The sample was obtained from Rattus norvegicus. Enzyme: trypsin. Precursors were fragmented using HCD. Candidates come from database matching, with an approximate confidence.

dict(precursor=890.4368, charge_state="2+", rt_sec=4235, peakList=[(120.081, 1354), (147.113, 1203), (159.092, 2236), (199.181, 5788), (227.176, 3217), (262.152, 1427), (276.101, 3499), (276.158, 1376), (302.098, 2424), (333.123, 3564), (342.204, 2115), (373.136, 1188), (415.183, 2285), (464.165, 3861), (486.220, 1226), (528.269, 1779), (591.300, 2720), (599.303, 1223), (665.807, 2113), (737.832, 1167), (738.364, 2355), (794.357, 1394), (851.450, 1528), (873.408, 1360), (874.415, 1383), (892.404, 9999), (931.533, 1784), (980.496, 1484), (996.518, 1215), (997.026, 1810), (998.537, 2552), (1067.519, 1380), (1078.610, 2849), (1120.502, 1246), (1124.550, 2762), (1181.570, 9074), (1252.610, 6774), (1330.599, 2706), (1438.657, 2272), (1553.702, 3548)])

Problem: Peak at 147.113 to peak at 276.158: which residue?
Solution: The spacing of 129.045 matches glutamate (E), whose residue mass is 129.043.

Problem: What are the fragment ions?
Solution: immonium F 120.081; y1 147.113; a2 199.181; b2 227.176; y2 276.158; internal DGE 302.098; b3 342.204; internal DGEA 373.136; internal LDGE 415.183; b5 528.269; y5 591.300; b6 599.303; y6 738.364; y7 851.450; y8 980.496; y9 1067.519; y10 1124.550; y11 1181.570; y12 1252.610; y15 1553.702

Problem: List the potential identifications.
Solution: LLDGEAGGSELFSEVEK (99%)

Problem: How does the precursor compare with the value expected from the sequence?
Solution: The mass error is +0.9 ppm, as the calculated m/z is 890.4360.

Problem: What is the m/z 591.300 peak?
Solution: m/z 591.300 is labelled y5, which refers to the last 5 residues (SEVEK), charge 1+.